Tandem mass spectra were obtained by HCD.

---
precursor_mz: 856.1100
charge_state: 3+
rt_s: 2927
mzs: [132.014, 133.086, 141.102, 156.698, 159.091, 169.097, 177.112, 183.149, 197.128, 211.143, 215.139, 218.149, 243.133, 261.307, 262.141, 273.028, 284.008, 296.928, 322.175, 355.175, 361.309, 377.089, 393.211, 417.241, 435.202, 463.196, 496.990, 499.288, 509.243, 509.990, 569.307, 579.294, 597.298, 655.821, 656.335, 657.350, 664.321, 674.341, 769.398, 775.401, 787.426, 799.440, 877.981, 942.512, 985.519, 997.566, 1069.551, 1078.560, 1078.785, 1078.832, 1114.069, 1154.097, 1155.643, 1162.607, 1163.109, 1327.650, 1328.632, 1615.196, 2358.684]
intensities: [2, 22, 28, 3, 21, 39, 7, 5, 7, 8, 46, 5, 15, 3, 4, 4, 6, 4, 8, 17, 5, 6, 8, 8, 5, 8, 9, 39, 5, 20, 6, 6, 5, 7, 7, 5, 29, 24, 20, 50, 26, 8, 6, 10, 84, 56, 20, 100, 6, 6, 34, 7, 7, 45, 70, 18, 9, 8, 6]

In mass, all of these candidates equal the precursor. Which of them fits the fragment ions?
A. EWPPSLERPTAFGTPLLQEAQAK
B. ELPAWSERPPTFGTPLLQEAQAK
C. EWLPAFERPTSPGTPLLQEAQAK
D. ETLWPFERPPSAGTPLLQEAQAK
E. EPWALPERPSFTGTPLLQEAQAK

Result: B, ELPAWSERPPTFGTPLLQEAQAK.

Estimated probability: 90%
What each peak is: 1078.560: y19++ | 985.519: y18++ | 1163.109: y21++ isotope | 997.566: y9 | 775.401: y21+++ | 215.139: a2 | 1162.607: y21++ | 499.288: y9++ | 169.097: int. PA | 1114.069: y20++ | 141.102: int. PA-CO | 787.426: y7 | 674.341: y6 | 159.091: immonium W | 1069.551: y19-H2O++ | 355.175: int. PAW | 243.133: b2 | 322.175: b3-H2O | 211.143: int. LP | 393.211: b4-H2O | 799.440: y15++ | 417.241: y4 | 1155.643: y11 | 1154.097: y21-NH3++ | 656.335: y6-H2O | 579.294: b5-H2O | 569.307: y11-H2O++ | 183.149: int. LP-CO | 597.298: b5 | 218.149: y2